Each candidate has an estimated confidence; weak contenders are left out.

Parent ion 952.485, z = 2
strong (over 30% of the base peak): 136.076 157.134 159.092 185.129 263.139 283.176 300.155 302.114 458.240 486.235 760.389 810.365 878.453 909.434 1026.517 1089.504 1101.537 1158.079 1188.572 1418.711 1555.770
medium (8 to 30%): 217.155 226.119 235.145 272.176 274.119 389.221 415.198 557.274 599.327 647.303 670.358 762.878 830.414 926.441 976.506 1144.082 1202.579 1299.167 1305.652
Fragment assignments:
* 217.155 = y2 +VV
* 1026.517 = y8
* 1305.652 = y11 +AAH
* 185.129 = b2 +AL
* 300.155 = b3 +D
* 486.235 = b4 +W
* 670.358 = b6 +IA
* 878.453 = b8 +AH
* 762.878 = b13 2+
* 157.134 = a2
* 458.240 = a4
* 235.145 = internal YV-CO
* 263.139 = internal YV
* 274.119 = internal DW-CO
* 302.114 = internal DW
* 389.221 = internal PYK
* 415.198 = internal LDW
* 647.303 = internal PYKEE
* 810.365 = internal PYKEEY
* 136.076 = imm. Y
* 159.092 = imm. W
Proposed peptides:
#1 ALDWIAAHPYKEEYVV (confidence 99%)
Formula: C91H130N20O25
Monoisotopic mass: 1902.9516 Da
Intensity explained: 62%
Backbone bonds with an ion: 8 of 15
Protein: Pupal cuticle protein (HERILL_LOCUS12885, A0A7R8V080)
Position in protein: 110-125
Precursor neutral mass: 1902.955 Da
Residues whose order the peaks leave open: A1-L2, A7-H8, P9-E13

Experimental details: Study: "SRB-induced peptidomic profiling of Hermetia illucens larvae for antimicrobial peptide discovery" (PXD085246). The specimen is from Hermetia illucens. Whole larvae collected 24 h after injection were ground in liquid nitrogen and lysed in 8 M urea with protease inhibitor, sonicated and centrifuged; peptides were collected by ultrafiltration and analysed by EASY-nLC 1200 nanoLC-MS/MS on a Q Exactive HF-X. Conditions of this sample: material: whole larvae; time: fifth-instar larvae, 24 h after challenge; treatment: untreated control; extract: 8 M urea lysate, ultrafiltration filtrate (peptides). No protease was used to prepare these peptides. Fragmentation: HCD; instrument: Q Exactive HF-X.